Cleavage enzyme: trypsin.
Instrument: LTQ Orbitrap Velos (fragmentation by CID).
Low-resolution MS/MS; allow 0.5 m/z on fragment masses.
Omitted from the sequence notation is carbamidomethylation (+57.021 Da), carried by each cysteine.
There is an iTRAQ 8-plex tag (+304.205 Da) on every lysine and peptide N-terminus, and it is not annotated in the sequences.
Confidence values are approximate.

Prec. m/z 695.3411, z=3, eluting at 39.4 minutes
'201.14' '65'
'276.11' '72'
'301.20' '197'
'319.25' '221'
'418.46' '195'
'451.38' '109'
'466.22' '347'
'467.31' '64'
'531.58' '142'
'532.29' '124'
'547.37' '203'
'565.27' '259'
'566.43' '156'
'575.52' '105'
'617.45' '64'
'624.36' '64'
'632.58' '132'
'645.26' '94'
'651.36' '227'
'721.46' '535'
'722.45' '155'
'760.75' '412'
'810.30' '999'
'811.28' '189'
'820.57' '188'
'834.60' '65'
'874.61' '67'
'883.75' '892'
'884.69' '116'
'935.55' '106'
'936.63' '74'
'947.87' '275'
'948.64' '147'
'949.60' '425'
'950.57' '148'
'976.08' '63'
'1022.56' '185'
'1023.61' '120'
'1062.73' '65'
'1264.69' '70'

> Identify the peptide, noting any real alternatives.
LEGTEDLSDVRVM[+15.9949]QGD
Est. probability: 0.99
Competing matches: none in contention

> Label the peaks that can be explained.
301.20 (y3-18); 319.25 (y3); 418.46 (b1); 466.22 (y4); 467.31 (y4 isotope); 547.37 (b2 or y5-18); 565.27 (y5); 575.52 (b8(2+)); 721.46 (y6); 722.45 (y6 isotope); 760.75 (b11(2+)); 810.30 (b12(2+)); 820.57 (y7); 834.60 (b5); 874.61 (b13-18(2+)); 883.75 (b13(2+)); 935.55 (y8); 936.63 (y8 isotope); 947.87 (b14(2+)); 949.60 (b6); 950.57 (b6 isotope); 976.08 (b15(2+)); 1022.56 (y9); 1023.61 (y9 isotope); 1062.73 (b7); 1264.69 (b9)

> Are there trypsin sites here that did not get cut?
Count: 1. Location: after R11.

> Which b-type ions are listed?
b1, b5, b6, b7, b8, b9, b11, b12, b13, b14 and b15.

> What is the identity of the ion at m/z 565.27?
The ion at m/z 565.27 is y5, corresponding to the last 5 residues (VMQGD), charge 1+.